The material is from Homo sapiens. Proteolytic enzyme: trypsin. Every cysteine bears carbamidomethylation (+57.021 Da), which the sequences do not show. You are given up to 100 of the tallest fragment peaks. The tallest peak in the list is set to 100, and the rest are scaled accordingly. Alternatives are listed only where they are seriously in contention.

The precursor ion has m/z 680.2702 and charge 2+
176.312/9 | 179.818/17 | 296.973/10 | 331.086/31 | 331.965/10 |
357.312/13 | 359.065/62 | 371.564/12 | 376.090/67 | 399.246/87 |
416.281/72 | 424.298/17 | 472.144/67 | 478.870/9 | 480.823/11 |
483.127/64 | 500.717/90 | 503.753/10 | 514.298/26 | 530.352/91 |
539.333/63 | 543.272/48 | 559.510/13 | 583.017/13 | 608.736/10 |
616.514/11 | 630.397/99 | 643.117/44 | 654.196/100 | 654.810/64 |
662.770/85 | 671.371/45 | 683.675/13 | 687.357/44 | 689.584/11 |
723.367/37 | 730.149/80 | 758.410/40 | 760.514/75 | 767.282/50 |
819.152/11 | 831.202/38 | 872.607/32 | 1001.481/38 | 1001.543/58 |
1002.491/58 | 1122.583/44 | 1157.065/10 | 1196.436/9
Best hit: DY(ph)Y(ph)QTLGLAR
Est. probability: 90%
Modifications: phosphorylation on Y2 and phosphorylation on Y3; Formula: C54H84N14O23P2; Monoisotopic mass: 1358.5309 Da; Bonds covered: 3 of 9; Taxon: Homo sapiens; Order not fixed by the main ion series: D1-Y2, Y3-Q4, L6-R10
Ions assigned: 630.397 y(6), 730.149 b(4), 359.065 b(2), 831.202 b(5), 1001.481 y(8)